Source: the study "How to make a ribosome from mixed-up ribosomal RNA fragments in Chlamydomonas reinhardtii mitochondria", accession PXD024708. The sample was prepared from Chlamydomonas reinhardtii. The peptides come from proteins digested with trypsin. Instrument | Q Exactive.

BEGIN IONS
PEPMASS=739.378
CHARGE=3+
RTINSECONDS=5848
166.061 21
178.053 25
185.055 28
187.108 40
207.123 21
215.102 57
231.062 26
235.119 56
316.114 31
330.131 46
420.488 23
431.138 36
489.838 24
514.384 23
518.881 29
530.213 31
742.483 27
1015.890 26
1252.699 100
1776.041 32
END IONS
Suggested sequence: VDDEALSPHPPTTDVGPLTVR
Reliability: about even, 60%
Alternative assignments: none of these - about even, 40%
Precursor neutral mass: 2215.112 Da
Peak identities: 187.108 (a2) | 215.102 (b2) | 316.114 (internal-DEA) | 330.131 (b3) | 431.138 (internal-DDEA) | 530.213 (b5) | 1252.699 (y12)